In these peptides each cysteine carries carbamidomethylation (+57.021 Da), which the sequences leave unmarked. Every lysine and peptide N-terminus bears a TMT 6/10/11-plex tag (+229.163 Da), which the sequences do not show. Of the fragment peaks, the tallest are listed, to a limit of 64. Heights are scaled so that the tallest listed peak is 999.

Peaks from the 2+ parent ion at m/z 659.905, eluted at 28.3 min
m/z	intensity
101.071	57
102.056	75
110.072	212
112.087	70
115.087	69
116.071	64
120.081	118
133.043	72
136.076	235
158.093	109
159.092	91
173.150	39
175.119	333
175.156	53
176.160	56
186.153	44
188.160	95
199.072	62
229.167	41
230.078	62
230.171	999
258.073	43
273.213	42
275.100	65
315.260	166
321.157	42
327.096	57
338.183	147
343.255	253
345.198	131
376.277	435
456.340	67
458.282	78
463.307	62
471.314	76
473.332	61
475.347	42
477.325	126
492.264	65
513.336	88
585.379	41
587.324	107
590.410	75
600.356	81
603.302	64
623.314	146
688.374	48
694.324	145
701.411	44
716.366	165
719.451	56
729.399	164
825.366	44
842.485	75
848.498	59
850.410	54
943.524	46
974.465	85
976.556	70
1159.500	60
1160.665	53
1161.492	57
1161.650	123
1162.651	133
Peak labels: 376.277 = y1, 477.325 = y2, 590.410 = y3, 719.451 = y4, 848.498 = y5, 976.556 = y6, 343.255 = b1, 471.314 = b2, 600.356 = b3, 729.399 = b4, 842.485 = b5, 943.524 = b6, 315.260 = a1, 101.071 = Q immonium, 102.056 = E immonium, 230.171 = cleaved tag
Hits:
- LQEEITK [50%]
- IQEEITK [50%]
Leucine and isoleucine cannot be told apart here.
Precursor neutral mass: 1317.795 Da
Probably mixed in: DLEEWNQR, 2+, precursor 659.84. Ions: 175.119 = y1, 458.282 = b2, 587.324 = b3, 603.302 = y4, 716.366 = b4, 974.465 = y7

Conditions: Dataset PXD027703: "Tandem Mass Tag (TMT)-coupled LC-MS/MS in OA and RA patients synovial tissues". Taxon: Homo sapiens. The sample: run type: fraction series; material: synovial tissue; mixed groups: rheumatoid arthritis pools and osteoarthritis pools; extract: high pH reversed-phase peptide fraction. Digestion was done with trypsin. These are HCD spectra acquired on Q Exactive.